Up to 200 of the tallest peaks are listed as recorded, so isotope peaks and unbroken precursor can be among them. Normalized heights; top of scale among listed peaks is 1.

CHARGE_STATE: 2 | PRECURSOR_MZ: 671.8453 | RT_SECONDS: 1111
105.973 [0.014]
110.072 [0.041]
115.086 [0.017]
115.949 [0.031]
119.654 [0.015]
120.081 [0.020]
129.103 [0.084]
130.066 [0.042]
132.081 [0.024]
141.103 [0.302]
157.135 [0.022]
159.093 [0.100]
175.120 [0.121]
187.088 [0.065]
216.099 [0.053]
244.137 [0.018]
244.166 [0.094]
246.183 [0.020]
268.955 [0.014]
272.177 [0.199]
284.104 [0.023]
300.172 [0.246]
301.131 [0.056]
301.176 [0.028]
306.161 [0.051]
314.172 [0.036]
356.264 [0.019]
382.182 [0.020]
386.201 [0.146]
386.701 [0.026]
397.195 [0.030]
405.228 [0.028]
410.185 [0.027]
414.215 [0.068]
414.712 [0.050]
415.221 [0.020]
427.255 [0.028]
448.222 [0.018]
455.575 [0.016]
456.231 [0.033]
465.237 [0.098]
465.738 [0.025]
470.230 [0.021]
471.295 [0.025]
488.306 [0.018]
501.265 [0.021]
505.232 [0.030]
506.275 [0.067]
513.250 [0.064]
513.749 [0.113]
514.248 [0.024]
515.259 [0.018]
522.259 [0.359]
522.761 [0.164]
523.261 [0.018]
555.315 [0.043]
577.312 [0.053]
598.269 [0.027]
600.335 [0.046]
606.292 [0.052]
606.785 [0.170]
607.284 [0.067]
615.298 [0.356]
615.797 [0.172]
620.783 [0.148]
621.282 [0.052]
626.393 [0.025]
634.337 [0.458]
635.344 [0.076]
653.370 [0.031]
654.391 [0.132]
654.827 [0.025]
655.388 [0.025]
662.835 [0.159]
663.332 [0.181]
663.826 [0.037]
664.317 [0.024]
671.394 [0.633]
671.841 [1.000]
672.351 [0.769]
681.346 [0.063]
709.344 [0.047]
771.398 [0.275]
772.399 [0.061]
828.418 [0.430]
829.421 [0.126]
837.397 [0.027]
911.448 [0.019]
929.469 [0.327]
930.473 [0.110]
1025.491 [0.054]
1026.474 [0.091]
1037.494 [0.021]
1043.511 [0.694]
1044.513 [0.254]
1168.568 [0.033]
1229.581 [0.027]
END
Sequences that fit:
- LWNTGHGATVMR (confidence 99%)
Chemical formula: C58H91N19O16S
Calculated mass: 1341.6612 Da
Explained intensity: 71%
Bonds covered: 11 of 11
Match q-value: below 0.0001
Source protein: Acyl-CoA dehydrogenase (C3Y92_01775, A0A4P6HGH3)
Location: 441-452
Measured neutral mass: 1341.676 Da
Stretches of unproven order: none
Annotation: 175.120: y1 | 306.161: y2 | 405.228: y3 | 506.275: y4 | 577.312: y5 | 634.337: y6 | 771.398: y7 | 386.201: y7^2+ | 828.418: y8 | 929.469: y9 | 465.237: y9^2+ | 1043.511: y10 | 522.259: y10^2+ | 1229.581: y11 | 615.298: y11^2+ | 300.172: b2 | 414.215: b3 | 515.259: b4 | 709.344: b6 | 837.397: b8 | 1168.568: b11 | 911.448: y9-18 | 456.231: y9-18^2+ | 1025.491: y10-18 | 1026.474: y10-17 | 513.250: y10-18^2+ | 513.749: y10-17^2+ | 606.292: y11-18^2+ | 606.785: y11-17^2+ | 397.195: b3-17 | 272.177: a2 | 681.346: a6 | 662.835: p-18^2+ | 663.332: p-17^2+ | 671.841: p^2+ | 216.099: int. NT | 301.131: int. WN | 110.072: imm. H | 159.093: imm. W | 301.176: b2 isotope | 386.701: y7^2+ isotope | 415.221: b3 isotope | 465.738: y9^2+ isotope | 514.248: y10-17^2+ isotope | 522.761: y10^2+ isotope | 523.261: y10^2+ 2nd isotope | 607.284: y11-17^2+ isotope | 615.797: y11^2+ isotope | 635.344: y6 isotope | 772.399: y7 isotope | 829.421: y8 isotope | 930.473: y9 isotope | 1044.513: y10 isotope

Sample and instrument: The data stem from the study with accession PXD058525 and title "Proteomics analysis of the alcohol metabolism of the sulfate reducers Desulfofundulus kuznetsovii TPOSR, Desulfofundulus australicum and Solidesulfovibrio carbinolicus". Experimental condition: material: cells; genotype: wild type; treatment: electron donor: methanol; dose: 20 mM; medium: sulfate basal medium with cobalt and vitamin B12; time: mid-exponential phase. Protease: trypsin. Acquisition details: instrument Orbitrap Exploris 480, fragmentation HCD.